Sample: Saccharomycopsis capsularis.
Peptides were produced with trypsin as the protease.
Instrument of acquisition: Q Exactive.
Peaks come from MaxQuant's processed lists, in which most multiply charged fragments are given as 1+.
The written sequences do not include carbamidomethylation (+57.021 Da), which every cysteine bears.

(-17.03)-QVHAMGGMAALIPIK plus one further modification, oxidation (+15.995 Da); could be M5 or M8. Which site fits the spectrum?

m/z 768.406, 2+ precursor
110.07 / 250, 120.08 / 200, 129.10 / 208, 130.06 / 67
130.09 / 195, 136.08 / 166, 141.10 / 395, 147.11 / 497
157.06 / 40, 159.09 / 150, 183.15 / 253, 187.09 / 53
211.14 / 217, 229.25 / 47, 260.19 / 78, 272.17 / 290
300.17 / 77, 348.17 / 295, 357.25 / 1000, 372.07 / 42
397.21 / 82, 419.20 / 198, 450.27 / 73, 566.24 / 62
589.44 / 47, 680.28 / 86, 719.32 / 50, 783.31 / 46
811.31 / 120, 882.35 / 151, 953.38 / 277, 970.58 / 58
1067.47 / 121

Checked against b5 at 566.24, b7 at 680.28 and y10 at 970.58: M5 fits, no fit for M8. M5 bears the modification, and the peptide is (-17.03)-QVHAM(+15.99)GGMAALIPIK.

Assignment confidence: very high, 99%
Peak assignments:
357.25,y3
147.11,y1
348.17,b3
953.38,b10
183.15,int(IP-28)
110.07,imm(H)
211.14,int(IP)
129.10,y1-18
419.20,b4
130.09,y1-17
882.35,b9
811.31,b8
680.28,b7
260.19,y2
566.24,b5
970.58,y10